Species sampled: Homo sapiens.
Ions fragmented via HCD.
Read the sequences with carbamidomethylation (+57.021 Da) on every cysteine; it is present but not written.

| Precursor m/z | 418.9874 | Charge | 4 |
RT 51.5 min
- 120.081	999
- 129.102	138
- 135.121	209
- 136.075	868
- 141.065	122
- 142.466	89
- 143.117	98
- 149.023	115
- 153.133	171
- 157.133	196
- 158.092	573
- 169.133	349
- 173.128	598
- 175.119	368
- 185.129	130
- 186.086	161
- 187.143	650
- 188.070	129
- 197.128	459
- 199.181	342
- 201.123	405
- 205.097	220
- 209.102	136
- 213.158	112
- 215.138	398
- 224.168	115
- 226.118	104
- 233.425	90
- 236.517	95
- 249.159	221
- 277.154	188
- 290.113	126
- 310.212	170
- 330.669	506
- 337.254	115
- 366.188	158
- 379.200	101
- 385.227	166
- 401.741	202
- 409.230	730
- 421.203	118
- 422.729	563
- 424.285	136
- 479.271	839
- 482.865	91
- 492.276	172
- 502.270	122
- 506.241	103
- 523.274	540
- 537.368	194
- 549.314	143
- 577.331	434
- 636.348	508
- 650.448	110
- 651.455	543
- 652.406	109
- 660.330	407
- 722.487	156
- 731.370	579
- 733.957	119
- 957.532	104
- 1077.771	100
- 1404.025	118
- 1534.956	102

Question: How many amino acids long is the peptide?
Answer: It contains 15 residues.

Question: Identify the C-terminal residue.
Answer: R, arginine.

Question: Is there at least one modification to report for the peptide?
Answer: Modifications to report: none.

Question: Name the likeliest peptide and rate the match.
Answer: LYGSVPVLLAHNPHR
Confidence in the match: high, 99%

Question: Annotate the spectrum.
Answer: [(136.075, "Imm-Y"), (157.133, "LA-CO internal"), (158.092, "y1-NH3"), (169.133, "VP-CO internal"), (175.119, "y1"), (185.129, "LA internal"), (197.128, "VP internal"), (209.102, "AH internal"), (213.158, "VL internal"), (249.159, "a2"), (277.154, "b2"), (310.212, "PVL internal"), (330.669, "y5²⁺"), (366.188, "y6²⁺"), (385.227, "y10³⁺"), (409.230, "y3"), (421.203, "b4"), (422.729, "y7²⁺"), (479.271, "y8²⁺"), (502.270, "b5-H2O"), (506.241, "y4-NH3"), (523.274, "y4"), (577.331, "y10²⁺"), (660.330, "y5"), (731.370, "y6"), (957.532, "y8")]